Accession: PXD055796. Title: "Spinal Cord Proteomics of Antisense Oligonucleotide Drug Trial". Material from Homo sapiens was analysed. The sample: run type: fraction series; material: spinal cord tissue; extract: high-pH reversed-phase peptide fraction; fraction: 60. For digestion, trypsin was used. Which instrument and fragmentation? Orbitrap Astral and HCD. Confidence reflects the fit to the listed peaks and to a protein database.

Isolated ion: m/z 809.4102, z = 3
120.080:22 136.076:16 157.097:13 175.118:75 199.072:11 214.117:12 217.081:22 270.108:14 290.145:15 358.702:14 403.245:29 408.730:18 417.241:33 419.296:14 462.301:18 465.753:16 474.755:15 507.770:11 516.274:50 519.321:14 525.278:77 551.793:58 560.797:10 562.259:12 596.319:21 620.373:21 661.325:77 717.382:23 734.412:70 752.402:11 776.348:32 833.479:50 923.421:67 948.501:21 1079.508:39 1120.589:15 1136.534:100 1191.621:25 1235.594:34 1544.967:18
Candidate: [+304.2071]-R[+0.9840]GTGGVDTAAVGGVFDVSNADR, 0.90
Mods: a TMTpro tag on the N-terminus and citrullination on R1; Elemental formula: C95[13C]7H165N29[15N]2O37; Calculated mass: 2425.2158 Da; Error: -2.9 ppm; Share of listed intensity explained: 92%; Bond coverage: 17 of 21; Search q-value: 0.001; Protein: Creatine kinase B-type (CKB, P12277); Residues: 320-341; Protein's organism: Homo sapiens; Precursor neutral mass: 2425.209 Da; Residues the ladder does not order: G13-V14, S18-A20
Fragment matches:
- 175.118: y(1) +R
- 290.145: y(2) +D
- 562.259: y(5) +SNA
- 661.325: y(6) +V
- 776.348: y(7) +D
- 923.421: y(8) +F
- 1079.508: y(10) +GV
- 1136.534: y(11) +G
- 1235.594: y(12) +V
- 462.301: b(1) +[+304.2071]-R[+0.9840]
- 519.321: b(2) +G
- 620.373: b(3) +T
- 734.412: b(5) +GG
- 833.479: b(6) +V
- 417.241: b(6)++
- 948.501: b(7) +D
- 474.755: b(7)++
- 525.278: b(8)++ +T
- 1120.589: b(9) +A
- 560.797: b(9)++
- 1191.621: b(10) +A
- 596.319: b(10)++
- 752.402: b(14)++
- 717.382: b(5)-NH3
- 358.702: b(5)-H2O++
- 408.730: b(6)-NH3++
- 465.753: b(7)-H2O++
- 516.274: b(8)-H2O++
- 551.793: b(9)-H2O++
- 157.097: internal GV
- 199.072: internal DT-H2O
- 214.117: internal GGV
- 217.081: internal DT
- 120.080: imm. F